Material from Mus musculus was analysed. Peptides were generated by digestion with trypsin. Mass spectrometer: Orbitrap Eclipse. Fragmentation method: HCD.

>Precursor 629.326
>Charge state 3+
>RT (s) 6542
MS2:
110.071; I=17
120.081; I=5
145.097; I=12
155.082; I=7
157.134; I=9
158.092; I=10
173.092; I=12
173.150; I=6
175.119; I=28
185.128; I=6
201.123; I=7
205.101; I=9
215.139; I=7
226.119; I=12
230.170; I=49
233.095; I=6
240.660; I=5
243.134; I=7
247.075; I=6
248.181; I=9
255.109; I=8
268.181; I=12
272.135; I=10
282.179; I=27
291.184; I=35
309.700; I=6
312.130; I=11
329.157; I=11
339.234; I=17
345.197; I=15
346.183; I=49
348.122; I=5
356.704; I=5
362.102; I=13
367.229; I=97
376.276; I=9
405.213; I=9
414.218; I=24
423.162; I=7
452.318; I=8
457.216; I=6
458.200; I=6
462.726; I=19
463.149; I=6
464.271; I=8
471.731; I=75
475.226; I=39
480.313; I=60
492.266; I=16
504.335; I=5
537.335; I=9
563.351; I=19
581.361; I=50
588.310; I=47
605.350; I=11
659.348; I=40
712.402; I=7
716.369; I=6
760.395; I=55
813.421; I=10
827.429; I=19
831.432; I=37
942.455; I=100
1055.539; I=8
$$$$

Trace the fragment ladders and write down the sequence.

Neutral mass 1884.956 Da (precursor m/z 629.326, 3+).

y fragments, read from the C-terminus, starting with one water and one proton (19.018):
y1 175.119: +156.101 = R
y3 346.183: +171.064 = possibly G + N
y4 475.226: +129.043 = E
y5 588.310: +113.084 = L/I
y6 659.348: +71.038 = A
y7 760.395: +101.047 = T
y8 831.432: +71.037 = A
Gap from the last y ion to MH+: 1054.53 = residues left unassigned

The b series goes from the N-terminus, and its starting value is a proton (1.007):
b1 367.229: +366.222 = H with the terminal +229.16
b2 480.313: +113.084 = L/I
b3 581.361: +101.048 = T
b4 712.402: +131.041 = M
b5 827.429: +115.027 = D
b6 942.455: +115.026 = D
b7 1055.539: +113.084 = L/I

Sequence with mass gaps: [+229.1629]-HLTMDDLATALE<171.064>R. I and L are not distinguished.

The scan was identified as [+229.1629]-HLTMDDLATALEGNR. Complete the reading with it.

- GN: calculated 171.064, observed 171.064
Total: 1884.957 Da calculated, 1884.956 Da from the precursor.

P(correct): 0.99
Peak labels:
175.119: y1
346.183: y3
475.226: y4
588.310: y5
659.348: y6
760.395: y7
831.432: y8
367.229: b1
480.313: b2
240.660: b2^2
581.361: b3
291.184: b3^2
712.402: b4
356.704: b4^2
827.429: b5
414.218: b5^2
942.455: b6
471.731: b6^2
1055.539: b7
158.092: y1-NH3
272.135: y2-NH3
329.157: y3-NH3
457.216: y4-H2O
458.200: y4-NH3
813.421: y8-H2O
563.351: b3-H2O
282.179: b3-H2O^2
405.213: b5-H2O^2
462.726: b6-H2O^2
339.234: a1
452.318: a2
145.097: int(AT-CO)
155.082: int(AT-H2O)
157.134: int(LA-CO)
173.092: int(AT)
185.128: int(LA)
205.101: int(TM-CO)
215.139: int(LT)
233.095: int(TM)
243.134: int(LE)
247.075: int(MD)
348.122: int(TMD)
362.102: int(MDD)
463.149: int(TMDD)
110.071: immonium H
230.170: intact tag